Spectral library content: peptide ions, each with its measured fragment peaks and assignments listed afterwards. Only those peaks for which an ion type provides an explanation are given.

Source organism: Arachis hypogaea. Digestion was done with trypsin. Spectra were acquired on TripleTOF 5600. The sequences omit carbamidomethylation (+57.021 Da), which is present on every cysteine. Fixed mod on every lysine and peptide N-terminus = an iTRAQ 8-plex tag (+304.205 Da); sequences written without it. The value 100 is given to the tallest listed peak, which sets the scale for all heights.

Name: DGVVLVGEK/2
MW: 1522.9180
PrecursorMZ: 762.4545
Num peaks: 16
305.211 4 intact tag
420.231 7 b(1)
548.325 5 a(3)
576.324 11 b(3)
637.387 6 y(3)
675.403 10 b(4)
736.448 4 y(4)
788.466 8 b(5)
849.539 6 y(5)
887.540 7 b(6)
944.565 4 b(7)
948.597 4 y(6)
1047.678 2 y(7)
1073.602 5 b(8)
1104.675 4 y(8)
1523.916 100 precursor
Assignment confidence: 0.99

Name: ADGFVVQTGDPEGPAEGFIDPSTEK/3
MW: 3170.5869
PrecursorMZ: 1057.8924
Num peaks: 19
155.082 10 GP internal
305.210 12 intact tag
355.160 14 EGPA internal
376.244 25 b(1)
451.320 38 y(1)
491.274 66 b(2)
548.288 26 b(3)
580.362 15 y(2)
695.362 62 b(4)
768.438 12 y(4)
794.445 65 b(5)
865.485 100 y(5)
893.494 53 b(6)
980.516 19 y(6)
1093.578 14 y(7)
1122.595 12 b(8)
1276.635 14 b(10)-H2O
1294.647 27 b(10)
1297.698 19 y(9)
Assignment confidence: 0.99